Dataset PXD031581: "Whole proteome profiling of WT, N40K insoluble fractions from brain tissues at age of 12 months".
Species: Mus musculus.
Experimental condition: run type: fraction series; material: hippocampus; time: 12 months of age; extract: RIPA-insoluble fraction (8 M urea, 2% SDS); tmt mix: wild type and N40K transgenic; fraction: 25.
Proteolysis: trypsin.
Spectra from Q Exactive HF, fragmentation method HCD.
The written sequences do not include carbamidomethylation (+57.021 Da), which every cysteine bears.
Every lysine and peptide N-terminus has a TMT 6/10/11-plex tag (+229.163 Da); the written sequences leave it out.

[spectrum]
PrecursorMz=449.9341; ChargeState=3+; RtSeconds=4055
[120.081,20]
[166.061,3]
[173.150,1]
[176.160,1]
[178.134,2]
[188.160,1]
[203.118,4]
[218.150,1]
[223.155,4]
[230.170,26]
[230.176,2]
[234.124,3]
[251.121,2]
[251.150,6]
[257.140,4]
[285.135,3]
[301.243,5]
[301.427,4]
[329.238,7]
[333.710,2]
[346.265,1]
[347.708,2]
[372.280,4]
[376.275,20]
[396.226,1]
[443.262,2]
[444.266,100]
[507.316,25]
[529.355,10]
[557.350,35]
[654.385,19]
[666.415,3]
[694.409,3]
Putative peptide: VDLHFMK
Probability correct: 99%
Mass error: +1.4 ppm
Matched intensity: 90%
Bond coverage: 6 of 6
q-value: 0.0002
Neutral mass: 1346.780 Da
Order taken from the database: none
Fragment matches: 120.081 -> imm. F | 223.155 -> internal LH-CO | 230.170 -> whole tag | 251.150 -> internal LH | 257.140 -> internal HF-CO | 285.135 -> internal HF | 301.243 -> a1 | 329.238 -> b1 | 347.708 -> b4++ | 376.275 -> y1 | 396.226 -> y4++ | 444.266 -> b2 | 507.316 -> y2 | 529.355 -> a3 | 557.350 -> b3 | 654.385 -> y3 | 666.415 -> a4 | 694.409 -> b4